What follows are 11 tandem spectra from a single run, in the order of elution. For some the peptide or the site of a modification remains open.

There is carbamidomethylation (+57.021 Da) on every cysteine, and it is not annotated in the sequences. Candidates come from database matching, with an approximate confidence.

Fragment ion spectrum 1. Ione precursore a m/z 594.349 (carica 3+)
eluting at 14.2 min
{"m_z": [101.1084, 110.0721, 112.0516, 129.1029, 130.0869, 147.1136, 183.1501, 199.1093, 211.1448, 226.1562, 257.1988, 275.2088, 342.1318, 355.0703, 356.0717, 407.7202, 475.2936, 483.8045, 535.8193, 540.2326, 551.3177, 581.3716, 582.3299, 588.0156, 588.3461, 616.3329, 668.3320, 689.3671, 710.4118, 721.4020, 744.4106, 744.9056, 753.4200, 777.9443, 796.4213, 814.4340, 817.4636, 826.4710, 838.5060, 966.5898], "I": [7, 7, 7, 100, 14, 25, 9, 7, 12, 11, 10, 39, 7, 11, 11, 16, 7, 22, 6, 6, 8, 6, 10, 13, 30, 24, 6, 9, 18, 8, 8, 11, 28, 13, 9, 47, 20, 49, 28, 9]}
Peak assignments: a1 101.1084, y1-H2O 129.1029, y1-NH3 130.0869, y1 147.1136, internal PL-CO 183.1501, internal PT 199.1093, internal PL 211.1448, b2 226.1562, y2-H2O 257.1988, y2 275.2088, internal PED 342.1318, y7(2+) 407.7202, b8-NH3(2+) 475.2936, b8(2+) 483.8045, y9(2+) 535.8193, internal PTPED 540.2326, y14(3+) 551.3177, b5 581.3716, p-H2O(3+) 588.0156, p-H2O(3+)+i 588.3461, y5 616.3329, internal PTPEDK 668.3320, b6 710.4118, y12(2+) 721.4020, b13-H2O(2+) 744.4106, b13-NH3(2+) 744.9056, b13(2+) 753.4200, y13(2+) 777.9443, y7-H2O 796.4213, y7 814.4340, b14(2+) 817.4636, y14(2+) 826.4710, b7 838.5060
Putative IDs: {"KPLLEEKKPTPEDKK at M+1": 0.99}
Molecular formula: C80H138N20O25 | Neutral mass: 1780.025 Da (M+1 peak) | Stretches of unproven order: L4-E5, P9-T10, P11-D13

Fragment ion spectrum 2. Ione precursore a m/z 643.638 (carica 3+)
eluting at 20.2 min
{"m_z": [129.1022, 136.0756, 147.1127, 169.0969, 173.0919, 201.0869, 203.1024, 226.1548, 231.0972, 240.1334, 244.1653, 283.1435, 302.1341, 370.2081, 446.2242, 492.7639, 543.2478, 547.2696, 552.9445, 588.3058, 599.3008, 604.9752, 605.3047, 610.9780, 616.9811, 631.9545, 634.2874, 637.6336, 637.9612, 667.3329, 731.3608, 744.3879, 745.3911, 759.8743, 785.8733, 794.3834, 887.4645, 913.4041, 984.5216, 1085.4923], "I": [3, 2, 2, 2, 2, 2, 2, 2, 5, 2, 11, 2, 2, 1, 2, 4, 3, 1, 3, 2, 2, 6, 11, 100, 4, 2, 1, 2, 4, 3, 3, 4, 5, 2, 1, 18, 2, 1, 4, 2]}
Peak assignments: y1-H2O 129.1022, Imm-Y 136.0756, y1 147.1127, y2-H2O 226.1548, y2 244.1653, y4-H3PO4 370.2081, b7(2+) 446.2242, p-H3PO4(3+) 610.9780, p-H2O(3+) 637.6336, p-NH3(3+) 637.9612, b12(2+) 667.3329, b13(2+) 731.3608, b14(2+) 759.8743, b15-H3PO4(2+) 794.3834
Putative IDs: {"RQSAYERSLGGQQGS[Phospho]PK": 0.90}
Molecular formula: C76H126N27O30P | Neutral mass: 1927.892 Da | Stretches of unproven order: R1-R7, S8-Q12

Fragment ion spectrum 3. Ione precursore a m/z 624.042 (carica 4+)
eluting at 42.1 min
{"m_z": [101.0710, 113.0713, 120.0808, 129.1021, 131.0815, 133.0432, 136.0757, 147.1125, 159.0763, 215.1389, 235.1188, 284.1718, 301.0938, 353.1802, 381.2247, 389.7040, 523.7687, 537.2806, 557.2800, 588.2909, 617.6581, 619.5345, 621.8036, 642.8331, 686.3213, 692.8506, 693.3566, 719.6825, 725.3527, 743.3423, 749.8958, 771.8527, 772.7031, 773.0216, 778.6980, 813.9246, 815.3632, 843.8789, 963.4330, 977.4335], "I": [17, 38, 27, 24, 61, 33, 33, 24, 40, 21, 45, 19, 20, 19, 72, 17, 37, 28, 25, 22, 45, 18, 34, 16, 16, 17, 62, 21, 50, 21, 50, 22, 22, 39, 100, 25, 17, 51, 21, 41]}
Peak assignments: Imm-F 120.0808, y1-H2O 129.1021, a2 131.0815, Imm-C(cam) 133.0432, Imm-Y 136.0757, y1 147.1125, b2 159.0763, internal PH 235.1188, y2 284.1718, b3-H2O 301.0938, y3 381.2247, y9(2+) 557.2800, b5 588.2909, p-NH3(4+) 619.5345, y10(2+) 621.8036, y11(2+) 686.3213, y19(3+) 725.3527, y12(2+) 743.3423, y13(2+) 771.8527, y20(3+) 778.6980, y14(2+) 815.3632, y15(2+) 843.8789
Putative IDs: {"GTCLRFAGSGNEENRNNAYPHK at M+1": 0.99}
Molecular formula: C103H158N36O35S | Neutral mass: 2492.139 Da (M+1 peak) | Stretches of unproven order: G1-T2, L4-R5, F6-A7, N14-Y19

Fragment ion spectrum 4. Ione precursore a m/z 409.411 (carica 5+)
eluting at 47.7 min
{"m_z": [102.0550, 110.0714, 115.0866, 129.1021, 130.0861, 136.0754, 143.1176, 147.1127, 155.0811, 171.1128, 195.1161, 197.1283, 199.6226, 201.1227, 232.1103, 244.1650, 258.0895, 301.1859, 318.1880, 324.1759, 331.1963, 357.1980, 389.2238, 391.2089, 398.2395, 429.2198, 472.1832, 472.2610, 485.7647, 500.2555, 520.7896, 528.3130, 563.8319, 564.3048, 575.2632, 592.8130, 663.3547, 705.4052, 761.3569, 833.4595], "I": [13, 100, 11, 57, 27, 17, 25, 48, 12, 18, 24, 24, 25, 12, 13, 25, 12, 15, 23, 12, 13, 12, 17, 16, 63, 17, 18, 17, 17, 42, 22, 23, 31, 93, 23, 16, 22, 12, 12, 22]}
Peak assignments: Imm-H 110.0714, y1-H2O 129.1021, y1-NH3 130.0861, internal GL-CO 143.1176, y1 147.1127, internal PG 155.0811, internal GL 171.1128, y4(2+) 199.6226, y2 244.1650, internal PC 258.0895, y3 301.1859, y10(3+) 324.1759, y11(3+) 357.1980, y4 398.2395, internal GRSQ 429.2198, internal PCVD 472.1832, a5 472.2610, y10(2+) 485.7647, b5 500.2555, y12(2+) 592.8130, y7 663.3547, y9 833.4595
Putative IDs: {"AGRSQPCVDVHGLGAHPGPK at M+3": 0.99}
Molecular formula: C86H138N30O26S | Neutral mass: 2042.019 Da (M+3 peak) | Stretches of unproven order: A1-Q5, P6-V8, G12-L13, G14-H16

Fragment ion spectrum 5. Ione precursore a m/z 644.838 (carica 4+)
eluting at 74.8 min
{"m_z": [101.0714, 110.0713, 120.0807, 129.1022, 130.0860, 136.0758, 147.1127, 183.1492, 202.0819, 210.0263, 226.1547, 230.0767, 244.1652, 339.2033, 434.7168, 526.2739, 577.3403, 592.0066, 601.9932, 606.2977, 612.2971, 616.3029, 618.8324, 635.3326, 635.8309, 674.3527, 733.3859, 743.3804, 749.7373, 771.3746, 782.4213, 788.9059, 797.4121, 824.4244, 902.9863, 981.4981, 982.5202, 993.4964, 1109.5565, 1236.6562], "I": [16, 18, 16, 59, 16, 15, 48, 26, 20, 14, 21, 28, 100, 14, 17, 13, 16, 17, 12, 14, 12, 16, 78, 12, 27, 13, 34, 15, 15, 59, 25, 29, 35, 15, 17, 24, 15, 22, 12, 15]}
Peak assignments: Imm-Q 101.0714, y1-H2O 129.1022, y1-NH3 130.0860, y1 147.1127, a2 202.0819, y2-H2O 226.1547, b2 230.0767, y2 244.1652, internal PIQ 339.2033, b8(2+) 434.7168, y16(3+) 601.9932, y11(2+) 618.8324, y12-NH3(2+) 674.3527, y13(2+) 733.3859, a7 743.3804, b7 771.3746, y21(3+) 782.4213, y14-NH3(2+) 788.9059, y14(2+) 797.4121, y11 1236.6562
Putative IDs: {"NDVQRSAPIQTQPEARPEAELPK at M+2": 0.90}
Molecular formula: C109H180N34O38 | Neutral mass: 2575.323 Da (M+2 peak) | Stretches of unproven order: N1-D2, V3-A7, T11-Q12, P13-L21

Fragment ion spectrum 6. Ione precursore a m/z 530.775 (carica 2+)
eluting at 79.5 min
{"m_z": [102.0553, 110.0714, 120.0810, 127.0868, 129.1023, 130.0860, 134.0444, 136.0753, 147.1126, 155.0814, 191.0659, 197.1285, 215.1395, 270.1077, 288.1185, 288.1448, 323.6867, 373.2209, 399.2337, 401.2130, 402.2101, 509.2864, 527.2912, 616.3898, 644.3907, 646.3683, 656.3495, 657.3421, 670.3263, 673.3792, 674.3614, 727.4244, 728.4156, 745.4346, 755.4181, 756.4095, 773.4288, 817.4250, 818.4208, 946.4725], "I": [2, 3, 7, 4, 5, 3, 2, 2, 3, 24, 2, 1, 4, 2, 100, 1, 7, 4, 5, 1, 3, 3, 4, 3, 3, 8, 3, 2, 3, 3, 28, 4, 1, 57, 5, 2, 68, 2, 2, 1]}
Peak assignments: a1 102.0553, Imm-F 120.0810, internal PG-CO 127.0868, y1 134.0444, internal PG 155.0814, y2 191.0659, internal VP 197.1285, a2 215.1395, y3-H2O 270.1077, y3 288.1185, b3 399.2337, b4-H2O 509.2864, b4 527.2912, a5 646.3683, b5-H2O 656.3495, b5 674.3614, a6 745.4346, b6-H2O 755.4181, b6-NH3 756.4095, b6 773.4288, y7 818.4208
Putative IDs: {"ELRQFVPGD": 0.99}
Molecular formula: C47H73N13O15 | Neutral mass: 1059.535 Da | Stretches of unproven order: E1-L2

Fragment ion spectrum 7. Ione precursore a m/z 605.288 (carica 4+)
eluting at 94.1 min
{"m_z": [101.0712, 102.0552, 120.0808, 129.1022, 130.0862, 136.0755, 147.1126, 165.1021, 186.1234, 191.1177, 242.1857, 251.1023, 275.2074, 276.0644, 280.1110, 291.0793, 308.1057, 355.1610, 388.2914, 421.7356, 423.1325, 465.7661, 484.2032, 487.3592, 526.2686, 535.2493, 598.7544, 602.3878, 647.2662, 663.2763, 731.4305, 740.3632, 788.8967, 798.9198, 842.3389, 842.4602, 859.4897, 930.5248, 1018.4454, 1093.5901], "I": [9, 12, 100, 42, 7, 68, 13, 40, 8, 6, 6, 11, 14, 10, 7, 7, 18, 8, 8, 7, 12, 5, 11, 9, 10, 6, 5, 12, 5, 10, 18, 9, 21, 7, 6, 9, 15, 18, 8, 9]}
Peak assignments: Imm-Q 101.0712, Imm-E 102.0552, Imm-F 120.0808, y1-H2O 129.1022, y1-NH3 130.0862, Imm-Y 136.0755, y1 147.1126, internal GK 186.1234, internal LK 242.1857, y2 275.2074, internal CD 276.0644, a2 280.1110, b2 308.1057, internal PGAE 355.1610, y3 388.2914, y7-NH3(2+) 421.7356, b3 423.1325, y8(2+) 465.7661, internal PGAEE 484.2032, y4 487.3592, y14(3+) 526.2686, b11(2+) 598.7544, y5 602.3878, internal PGAEEY 647.2662, b12(2+) 663.2763, y6 731.4305, y13(2+) 740.3632, y14(2+) 788.8967, y7-NH3 842.4602, y7 859.4897, y8 930.5248, y9 1093.5901
Putative IDs: {"FCDYGKAPGAEEYAQQ[Deamidated]DVLKK": 0.98}
Molecular formula: C107H160N26O36S | Neutral mass: 2417.123 Da | Stretches of unproven order: F1-C2, Y4-A7, G9-E11

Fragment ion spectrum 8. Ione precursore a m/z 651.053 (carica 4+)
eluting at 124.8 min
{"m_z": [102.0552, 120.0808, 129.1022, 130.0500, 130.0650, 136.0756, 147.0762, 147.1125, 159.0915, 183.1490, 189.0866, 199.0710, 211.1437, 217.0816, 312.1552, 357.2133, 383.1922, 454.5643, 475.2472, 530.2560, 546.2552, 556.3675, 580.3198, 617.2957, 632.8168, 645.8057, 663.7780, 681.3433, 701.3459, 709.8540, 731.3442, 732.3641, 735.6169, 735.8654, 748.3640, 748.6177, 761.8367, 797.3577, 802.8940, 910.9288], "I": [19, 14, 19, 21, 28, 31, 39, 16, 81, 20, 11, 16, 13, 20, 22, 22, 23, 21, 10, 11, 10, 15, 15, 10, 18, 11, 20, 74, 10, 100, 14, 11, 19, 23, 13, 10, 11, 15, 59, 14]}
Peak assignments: a1 102.0552, y1-H2O 129.1022, Imm-Y 136.0756, y1 147.1125, Imm-W 159.0915, a2 189.0866, b2-H2O 199.0710, b2 217.0816, b3-H2O 312.1552, b4-H2O 383.1922, y11(3+) 454.5643, y7(2+) 475.2472, b5-H2O 546.2552, y4 556.3675, y10(2+) 632.8168, y11(2+) 681.3433, y12-NH3(2+) 701.3459, y12(2+) 709.8540, y13(2+) 802.8940, y15(2+) 910.9288
Putative IDs: {"ESLAYSESEWGPSLDDYDRRPK at M+1": 0.90}
Molecular formula: C113H166N30O41 | Neutral mass: 2600.183 Da (M+1 peak) | Stretches of unproven order: E1-S2, L3-E7, S8-E9, S13-D15, D16-D18, R19-P21

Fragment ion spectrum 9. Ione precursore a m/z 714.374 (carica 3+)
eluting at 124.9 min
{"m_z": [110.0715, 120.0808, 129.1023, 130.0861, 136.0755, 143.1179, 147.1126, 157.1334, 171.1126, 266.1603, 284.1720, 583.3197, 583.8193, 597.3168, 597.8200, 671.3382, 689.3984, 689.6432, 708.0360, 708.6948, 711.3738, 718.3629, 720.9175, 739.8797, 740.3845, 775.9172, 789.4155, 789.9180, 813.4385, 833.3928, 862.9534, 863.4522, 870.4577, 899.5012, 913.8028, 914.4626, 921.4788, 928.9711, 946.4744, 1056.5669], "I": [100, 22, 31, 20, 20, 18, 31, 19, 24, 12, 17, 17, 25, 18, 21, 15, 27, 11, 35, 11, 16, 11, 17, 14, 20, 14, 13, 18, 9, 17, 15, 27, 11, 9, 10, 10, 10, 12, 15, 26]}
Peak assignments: Imm-H 110.0715, Imm-F 120.0808, y1-H2O 129.1023, y1-NH3 130.0861, y1 147.1126, a2 157.1334, y2-H2O 266.1603, y2 284.1720, b11(2+) 597.3168, b11(2+)+i 597.8200, p-NH3(3+) 708.0360, b13(2+) 711.3738, y6 718.3629, b14(2+) 739.8797, b14(2+)+i 740.3845, b15(2+) 789.4155, b15(2+)+i 789.9180, y7 833.3928, b16(2+) 862.9534, b16(2+)+i 863.4522, y8 946.4744, b10 1056.5669
Putative IDs: {"AIEIRSVETGHLDGVFMHK at M+2": 0.99}
Molecular formula: C94H151N27O28S | Neutral mass: 2140.100 Da (M+2 peak) | Stretches of unproven order: A1-G10

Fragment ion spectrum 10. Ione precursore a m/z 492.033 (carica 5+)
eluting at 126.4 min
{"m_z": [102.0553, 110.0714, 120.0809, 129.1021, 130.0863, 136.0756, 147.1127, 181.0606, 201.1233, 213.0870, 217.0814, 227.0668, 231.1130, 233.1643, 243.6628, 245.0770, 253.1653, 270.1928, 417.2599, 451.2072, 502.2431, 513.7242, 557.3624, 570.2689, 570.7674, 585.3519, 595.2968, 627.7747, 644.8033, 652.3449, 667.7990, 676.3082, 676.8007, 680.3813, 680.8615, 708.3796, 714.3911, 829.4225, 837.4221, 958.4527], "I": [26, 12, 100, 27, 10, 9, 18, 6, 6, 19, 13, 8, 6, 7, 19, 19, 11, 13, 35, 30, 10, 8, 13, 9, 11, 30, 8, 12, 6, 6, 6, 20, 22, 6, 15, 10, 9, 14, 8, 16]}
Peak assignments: Imm-E 102.0553, Imm-H 110.0714, Imm-F 120.0809, y1-H2O 129.1021, y1-NH3 130.0863, y1 147.1127, y2-NH3 201.1233, internal PD 213.0870, internal ED-CO 217.0814, internal ED-H2O 227.0668, internal ED 245.0770, b2-NH3 253.1653, b2 270.1928, b3 417.2599, y12(3+) 451.2072, y4 502.2431, y9(2+) 513.7242, y10(2+) 570.2689, y10(2+)+i 570.7674, b5 585.3519, y11(2+) 627.7747, y12-NH3(2+) 667.7990, y12(2+) 676.3082, b6 714.3911, b7 829.4225, b8 958.4527
Putative IDs: {"LRFPAEDEFPDLSAHNN[Deamidated]HM[Oxidation]AK": 0.60, "LRFPAEDEFPDLSAHN[Deamidated]NHM[Oxidation]AK": 0.35}
These differ only in where the modification sits.
Neutral mass: 2455.129 Da

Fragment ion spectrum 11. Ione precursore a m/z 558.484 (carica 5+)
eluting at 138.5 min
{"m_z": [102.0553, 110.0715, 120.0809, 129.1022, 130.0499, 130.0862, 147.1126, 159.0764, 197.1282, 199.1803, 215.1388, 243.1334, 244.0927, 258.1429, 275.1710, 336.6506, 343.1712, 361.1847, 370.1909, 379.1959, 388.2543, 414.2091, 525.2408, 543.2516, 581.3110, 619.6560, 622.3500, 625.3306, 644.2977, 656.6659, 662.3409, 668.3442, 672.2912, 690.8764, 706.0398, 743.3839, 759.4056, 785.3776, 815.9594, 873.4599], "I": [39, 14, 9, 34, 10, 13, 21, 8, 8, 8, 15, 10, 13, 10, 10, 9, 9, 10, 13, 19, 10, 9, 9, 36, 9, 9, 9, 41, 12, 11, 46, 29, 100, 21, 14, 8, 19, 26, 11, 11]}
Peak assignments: Imm-E 102.0553, Imm-H 110.0715, y1-H2O 129.1022, y1-NH3 130.0862, y1 147.1126, a2 159.0764, internal EL-CO 215.1388, internal EL 243.1334, internal EN 244.0927, y2-NH3 258.1429, y2 275.1710, b6(2+) 336.6506, b3 343.1712, y3 388.2543, b4 414.2091, b5-H2O 525.2408, b5 543.2516, y10(2+) 622.3500, y15(3+) 625.3306, a6 644.2977, y16(3+) 668.3442, b6 672.2912, y11(2+) 690.8764, y17(3+) 706.0398, y12(2+) 759.4056, b7 785.3776, y7 873.4599
Putative IDs: {"GERAEELENELHHLEKENELLQK at M+1": 0.98}
Molecular formula: C118H191N35O43 | Neutral mass: 2787.384 Da (M+1 peak) | Stretches of unproven order: G1-R3, N9-L11, L14-K16, E17-L20

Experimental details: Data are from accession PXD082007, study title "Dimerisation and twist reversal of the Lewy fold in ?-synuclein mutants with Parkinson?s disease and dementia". The sample was taken from Homo sapiens. Recorded for this sample: material: brain; extract: sarkosyl-insoluble fraction; clinical group: Parkinson's disease; method: label-free LC-MS/MS, Q Exactive Plus. Enzyme: trypsin. Fragmentation was done with HCD.